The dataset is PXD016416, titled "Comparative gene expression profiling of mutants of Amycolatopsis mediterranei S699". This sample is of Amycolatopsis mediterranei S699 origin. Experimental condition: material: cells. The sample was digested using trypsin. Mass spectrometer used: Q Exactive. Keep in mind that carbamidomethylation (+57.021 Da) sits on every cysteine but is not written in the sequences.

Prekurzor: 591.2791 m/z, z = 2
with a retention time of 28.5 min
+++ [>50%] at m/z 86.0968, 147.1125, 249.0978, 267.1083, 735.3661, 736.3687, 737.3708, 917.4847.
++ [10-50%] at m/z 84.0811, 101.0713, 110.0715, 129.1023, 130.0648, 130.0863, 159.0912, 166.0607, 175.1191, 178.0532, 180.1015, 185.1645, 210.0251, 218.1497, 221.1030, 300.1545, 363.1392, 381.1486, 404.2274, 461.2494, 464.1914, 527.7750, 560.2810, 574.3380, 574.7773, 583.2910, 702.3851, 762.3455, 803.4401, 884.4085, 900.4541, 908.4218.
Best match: ADIM(+15.99)PSSGPYK, probability 90%
Modified residues: oxidation on M4
Elemental formula: C51H80N12O18S
Mass error: +0.2 ppm
Intensity explained: 25%
Protein match: Dipeptide/oligopeptide ABC transporter periplasmic protein (RAM_41245, A0A9R0P5V1)
Organism: Amycolatopsis mediterranei
Neutral mass: 1180.544 Da
Residues the ladder does not order: A1-I3, P5-Y10
Peak assignments: 84.0811 (Imm-K-NH3), 86.0968 (Imm-L/I), 129.1023 (y1-H2O+), 130.0863 (y1-NH3+), 147.1125 (y1+), 300.1545 (b3+), 735.3661 (y7+)